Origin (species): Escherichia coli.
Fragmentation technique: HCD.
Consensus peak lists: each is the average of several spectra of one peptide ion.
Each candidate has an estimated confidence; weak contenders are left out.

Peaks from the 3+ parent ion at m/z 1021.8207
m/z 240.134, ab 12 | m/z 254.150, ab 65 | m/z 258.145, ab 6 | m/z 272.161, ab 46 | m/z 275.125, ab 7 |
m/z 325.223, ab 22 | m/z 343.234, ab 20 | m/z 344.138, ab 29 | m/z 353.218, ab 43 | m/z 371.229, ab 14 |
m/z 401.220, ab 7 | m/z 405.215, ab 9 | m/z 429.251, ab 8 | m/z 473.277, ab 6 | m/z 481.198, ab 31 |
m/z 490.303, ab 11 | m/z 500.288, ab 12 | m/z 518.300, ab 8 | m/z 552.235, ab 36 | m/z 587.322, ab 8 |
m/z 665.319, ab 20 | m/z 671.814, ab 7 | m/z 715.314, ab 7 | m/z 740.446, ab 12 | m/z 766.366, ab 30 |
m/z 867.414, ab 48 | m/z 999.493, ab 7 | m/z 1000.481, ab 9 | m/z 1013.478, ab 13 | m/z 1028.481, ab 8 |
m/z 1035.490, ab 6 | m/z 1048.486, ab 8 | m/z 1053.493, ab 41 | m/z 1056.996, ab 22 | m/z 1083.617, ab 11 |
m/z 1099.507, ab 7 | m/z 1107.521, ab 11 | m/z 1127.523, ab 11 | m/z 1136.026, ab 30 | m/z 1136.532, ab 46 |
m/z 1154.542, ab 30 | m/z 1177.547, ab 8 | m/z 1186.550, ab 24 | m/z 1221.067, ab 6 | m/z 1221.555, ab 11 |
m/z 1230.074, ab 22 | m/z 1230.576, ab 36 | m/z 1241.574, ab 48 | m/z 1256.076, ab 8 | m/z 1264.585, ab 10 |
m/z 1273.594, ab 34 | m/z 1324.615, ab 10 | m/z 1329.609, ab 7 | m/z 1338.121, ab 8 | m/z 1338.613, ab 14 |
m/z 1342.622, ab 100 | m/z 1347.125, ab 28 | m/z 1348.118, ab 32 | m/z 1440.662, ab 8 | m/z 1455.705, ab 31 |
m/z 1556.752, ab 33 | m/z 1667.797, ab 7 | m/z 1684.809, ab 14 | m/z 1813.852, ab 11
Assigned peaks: 240.134 is int ASV-H2O | 254.150 is b_3-H2O | 258.145 is int ASV | 272.161 is b_3 | 275.125 is int HH | 343.234 is a_4 | 344.138 is y_3 | 353.218 is b_4-H2O | 371.229 is b_4 | 405.215 is int ASVF | 481.198 is y_4 | 490.303 is a_5 | 500.288 is b_5-H2O | 518.300 is b_5 | 552.235 is y_5 | 587.322 is b_6-H2O | 665.319 is y_6 | 671.814 is y_12^2 | 766.366 is y_7 | 867.414 is y_8 | 1028.481 is y_19^2 | 1035.490 is y_9-H2O | 1048.486 is y_20-NH3^2 | 1053.493 is y_9 | 1056.996 is y_20^2 | 1107.521 is y_21^2 | 1127.523 is y_22-NH3^2 | 1136.026 is y_22^2 | 1136.532 is y_10-H2O | 1154.542 is y_10 | 1177.547 is y_23-H2O^2 | 1186.550 is y_23^2 | 1221.067 is y_24-H2O^2 | 1221.555 is y_24-NH3^2 | 1230.074 is y_24^2 | 1230.576 is y_24^2 M+1 | 1241.574 is y_11 | 1264.585 is y_25-H2O^2 | 1273.594 is y_25^2 | 1324.615 is y_12-H2O | 1338.121 is y_26-H2O^2 | 1338.613 is y_26-NH3^2 | 1342.622 is y_12 | 1347.125 is y_26^2 | 1455.705 is y_13 | 1556.752 is y_14 | 1667.797 is y_15-NH3 | 1684.809 is y_15 | 1813.852 is y_16
Proposed sequence: LASVFSSTGTGGGQEQTITSTWTTLAHHGM
Match confidence: very high, 99%
Modified residues: none
Formula: C131H203N37O46S
Monoisotopic mass: 3062.4404 Da
Backbone bonds with an ion: 23 of 29
Protein match: NAD(P)H dehydrogenase (quinone) (wrbA, P0A8G6)
Order taken from the database: L1-S3, G12-Q14, H28-M30